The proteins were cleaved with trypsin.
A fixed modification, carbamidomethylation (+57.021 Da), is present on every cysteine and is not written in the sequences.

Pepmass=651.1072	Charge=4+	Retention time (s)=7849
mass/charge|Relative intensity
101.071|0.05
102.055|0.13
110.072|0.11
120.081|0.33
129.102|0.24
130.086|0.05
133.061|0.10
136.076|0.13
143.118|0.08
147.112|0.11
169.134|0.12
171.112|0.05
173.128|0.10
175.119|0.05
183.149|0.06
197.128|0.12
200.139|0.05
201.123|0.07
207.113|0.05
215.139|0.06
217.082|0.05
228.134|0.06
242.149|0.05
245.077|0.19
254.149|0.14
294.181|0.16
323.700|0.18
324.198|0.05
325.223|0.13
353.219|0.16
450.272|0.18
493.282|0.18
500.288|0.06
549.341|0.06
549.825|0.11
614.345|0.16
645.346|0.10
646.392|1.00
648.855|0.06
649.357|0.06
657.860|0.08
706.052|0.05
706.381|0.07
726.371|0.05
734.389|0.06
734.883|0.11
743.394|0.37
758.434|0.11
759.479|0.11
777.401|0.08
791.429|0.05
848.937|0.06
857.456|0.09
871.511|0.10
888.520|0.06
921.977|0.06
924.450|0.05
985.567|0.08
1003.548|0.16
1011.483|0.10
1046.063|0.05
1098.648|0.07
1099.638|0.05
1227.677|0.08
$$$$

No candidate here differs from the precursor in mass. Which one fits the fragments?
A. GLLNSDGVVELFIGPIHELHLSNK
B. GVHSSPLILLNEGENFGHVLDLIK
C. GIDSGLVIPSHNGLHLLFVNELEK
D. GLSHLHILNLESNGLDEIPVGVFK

Choose D, GLSHLHILNLESNGLDEIPVGVFK.

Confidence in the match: high, 99%
Ions assigned: 646.392 [y6] | 743.394 [b14 2+] | 120.081 [imm(F)] | 129.102 [y1-H2O] | 245.077 [internal-DE] | 493.282 [b9 2+] | 323.700 [y6 2+] | 450.272 [y4] | 353.219 [internal-PVGV] | 294.181 [y2] | 614.345 [b11 2+] | 1003.548 [y9] | 254.149 [internal-PVG] | 102.055 [imm(E)] | 197.128 [y3 2+] | 759.479 [y7] | 758.434 [b7] | 110.072 [imm(H)] | 147.112 [y1] | 549.825 [b10 2+] | 734.883 [b14-NH3 2+] | 173.128 [internal-LS-CO] | 645.346 [b6] | 871.511 [b8] | 857.456 [b16 2+] | 985.567 [b9] | 1227.677 [b11] | 143.118 [a2] | 657.860 [b12 2+] | 706.381 [b13-NH3 2+] | 1098.648 [b10] | 201.123 [internal-LS] | 848.937 [b16-NH3 2+] | 734.389 [b14-H2O 2+] | 500.288 [internal-PVGVF] | 649.357 [b12-NH3 2+] | 549.341 [y5] | 888.520 [y8] | 228.134 [internal-LN] | 648.855 [b12-H2O 2+] | 921.977 [b17 2+] | 130.086 [y1-NH3] | 791.429 [b15-NH3 2+] | 217.082 [internal-ES] | 200.139 [internal-LN-CO] | 171.112 [b2]